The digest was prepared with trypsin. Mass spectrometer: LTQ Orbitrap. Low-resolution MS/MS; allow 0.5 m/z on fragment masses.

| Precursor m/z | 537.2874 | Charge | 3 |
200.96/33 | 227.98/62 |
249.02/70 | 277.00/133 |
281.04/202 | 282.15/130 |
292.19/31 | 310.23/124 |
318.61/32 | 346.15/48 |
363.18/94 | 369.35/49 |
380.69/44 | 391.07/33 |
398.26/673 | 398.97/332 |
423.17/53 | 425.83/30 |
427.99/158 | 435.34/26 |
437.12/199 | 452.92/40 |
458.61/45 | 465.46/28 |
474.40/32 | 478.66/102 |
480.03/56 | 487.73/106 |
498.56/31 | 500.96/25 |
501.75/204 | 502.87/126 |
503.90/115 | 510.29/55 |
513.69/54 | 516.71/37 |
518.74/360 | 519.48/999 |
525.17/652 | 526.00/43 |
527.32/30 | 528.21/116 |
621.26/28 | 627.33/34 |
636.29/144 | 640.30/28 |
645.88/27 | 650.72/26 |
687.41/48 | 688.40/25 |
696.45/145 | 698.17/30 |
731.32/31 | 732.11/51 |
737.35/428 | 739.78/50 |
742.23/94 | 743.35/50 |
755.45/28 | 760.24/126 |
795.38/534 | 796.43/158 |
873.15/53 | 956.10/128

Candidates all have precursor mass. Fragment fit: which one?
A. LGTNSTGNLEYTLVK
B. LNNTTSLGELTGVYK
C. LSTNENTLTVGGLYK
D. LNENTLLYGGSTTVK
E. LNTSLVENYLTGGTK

It's C: LSTNENTLTVGGLYK.

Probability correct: 99%
Fragment matches:
200.96 → b(2)
310.23 → y(2)
369.35 → y(7)++
380.69 → b(7)++
398.26 → b(4)-H2O
423.17 → y(3)
425.83 → y(8)++
437.12 → b(8)++
478.66 → b(9)-H2O++
487.73 → b(9)++
528.21 → b(5)-NH3 or b(10)-H2O++
636.29 → y(6)
696.45 → y(13)-H2O++
737.35 → y(7)
742.23 → b(7)-H2O
743.35 → b(7)-H2O 13C
760.24 → b(7)